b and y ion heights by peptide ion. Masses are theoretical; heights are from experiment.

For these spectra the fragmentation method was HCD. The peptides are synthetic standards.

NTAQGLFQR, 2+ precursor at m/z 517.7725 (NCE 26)
175.1190 8 y1
216.0979 79 b2
287.1350 15 b3
303.1775 8 y2
374.7086 7 y6^2+
410.2272 7 y7^2+
415.1936 7 b4
450.2459 28 y3
460.7511 7 y8^2+
472.2150 3 b5
563.3300 12 y4
585.2991 3 b6
620.3515 97 y5
732.3675 3 b7
748.4100 90 y6
819.4471 100 y7
860.4261 1 b8
920.4948 2 y8

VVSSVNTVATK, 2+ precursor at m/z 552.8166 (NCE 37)
147.1128 29 y1
199.1441 53 b2
248.1605 14 y2
286.1761 6 b3
319.1976 37 y3
373.2082 4 b4
418.2660 18 y4
519.3137 12 y5
633.3566 26 y6
732.4250 16 y7
819.4570 21 y8
906.4891 100 y9
1005.5575 10 y10

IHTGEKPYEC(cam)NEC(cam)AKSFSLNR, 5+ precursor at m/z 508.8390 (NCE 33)
175.1190 36 y1
201.6266 4 y3^2+
245.1426 6 y4^2+
251.1503 90 b2
255.1414 3 b7^3+
289.1619 100 y2
352.1979 13 b3
402.2459 63 y3
426.2403 11 y7^2+
461.7589 18 y8^2+
463.7402 13 b8^2+
489.2780 53 y4
528.2615 16 b9^2+
538.2620 10 b5
541.7742 51 y9^2+
606.2955 7 y10^2+
608.2768 8 b10^2+
636.3464 22 y5
663.3170 5 y11^2+
665.2982 7 b11^2+
666.3569 5 b6
723.3784 71 y6
729.8195 5 b12^2+
730.3298 4 y18^3+
789.3562 4 b20^3+
809.8348 5 b13^2+
845.3534 3 b14^2+
851.4734 17 y7
922.5105 8 y8

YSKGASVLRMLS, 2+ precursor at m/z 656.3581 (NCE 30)
106.0499 1 y1
219.1339 2 y2
251.1026 8 b2
350.1744 1 y3
379.1976 8 b3
436.2191 7 b4
481.7745 7 b9^2+
506.2755 8 y4
507.2562 11 b5
531.3104 84 y10^2+
547.2948 11 b10^2+
574.8264 33 y11^2+
594.2882 2 b6
603.8368 29 b11^2+
619.3596 15 y5
693.3566 3 b7
718.4280 9 y6
805.4600 33 y7
876.4971 19 y8
933.5186 100 y9
962.5418 2 b9
1061.6135 10 y10
1093.5823 1 b10
1148.6456 4 y11